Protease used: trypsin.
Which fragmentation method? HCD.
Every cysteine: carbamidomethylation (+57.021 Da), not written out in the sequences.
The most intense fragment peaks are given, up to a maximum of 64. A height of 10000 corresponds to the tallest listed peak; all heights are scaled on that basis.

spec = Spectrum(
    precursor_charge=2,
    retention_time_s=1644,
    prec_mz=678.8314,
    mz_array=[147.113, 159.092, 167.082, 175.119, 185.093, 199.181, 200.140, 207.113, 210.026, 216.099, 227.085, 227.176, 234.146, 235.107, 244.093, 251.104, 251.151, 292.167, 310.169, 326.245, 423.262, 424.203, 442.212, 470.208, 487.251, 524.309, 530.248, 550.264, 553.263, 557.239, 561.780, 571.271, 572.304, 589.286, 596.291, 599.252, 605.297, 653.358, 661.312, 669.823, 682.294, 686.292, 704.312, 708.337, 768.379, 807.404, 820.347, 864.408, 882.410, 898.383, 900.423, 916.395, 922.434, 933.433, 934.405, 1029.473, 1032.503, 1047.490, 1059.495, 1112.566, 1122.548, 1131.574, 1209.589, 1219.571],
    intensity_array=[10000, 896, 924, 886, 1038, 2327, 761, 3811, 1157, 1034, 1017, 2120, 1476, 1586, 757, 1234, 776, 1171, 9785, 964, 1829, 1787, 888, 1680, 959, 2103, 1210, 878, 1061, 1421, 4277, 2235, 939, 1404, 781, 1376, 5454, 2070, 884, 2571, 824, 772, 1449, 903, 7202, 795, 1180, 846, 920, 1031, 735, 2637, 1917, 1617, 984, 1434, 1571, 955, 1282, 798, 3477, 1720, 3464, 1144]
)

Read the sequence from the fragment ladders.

The precursor m/z of 678.8314 at charge 2+ translates to a neutral mass of 1355.648 Da.

Take water plus a proton (19.018) as the start and read the y series from the C-terminus:
y1 147.113: +128.095 = K
y3 423.262: +276.149 = possibly L/I + Y (order not shown)
y4 524.309: +101.047 = T
y5 653.358: +129.049 = E
y6 768.379: +115.021 = D
y7 1122.548: +354.169 = K(+226.08)
y8 1209.589: +87.041 = S
Delta (MH+ - last y): 147.07 = F

In the b series, reading runs from the N-terminus and begins at a proton (1.007):
b2 235.107: +234.100 = possibly A + Y, or F + S, or H + P (order not shown)
b3 589.286: +354.179 = K(+226.08)
b4 704.312: +115.026 = D
b6 934.405: +230.093 = possibly E + T, or M + V (order not shown)
b7 1047.490: +113.085 = L/I
From the final b ion to the whole peptide (MH+ minus water): 291.15 = possibly K + Y (order not shown)

The complement of y 147.113 lies 163.06 from b 1047.490: Y

Record: peptide FSK[Biotin]DETLYK, matched; mass 1355.643 Da, calculated. The steps do not tell L from I, so the letters chosen there are not shown by the ladders.

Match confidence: 0.85
Fragment ions: 147.113 y1 | 768.379 y6 | 605.297 y8++ | 561.780 y7++ | 207.113 a2 | 1122.548 y7 | 1209.589 y8 | 916.395 b6-H2O | 669.823 parent-H2O++ | 571.271 b3-H2O | 524.309 y4 | 653.358 y5 | 423.262 y3 | 424.203 int. SK[Biotin]-H2O | 470.208 int. K[Biotin]D | 235.107 b2 | 704.312 b4 | 1029.473 b7-H2O | 557.239 int. SK[Biotin]D | 589.286 b3 | 599.252 int. K[Biotin]DE | 292.167 y2-H2O | 553.263 y7-NH3++ | 934.405 b6 | 1047.490 b7 | 442.212 int. SK[Biotin] | 596.291 y8-H2O++ | 686.292 b4-H2O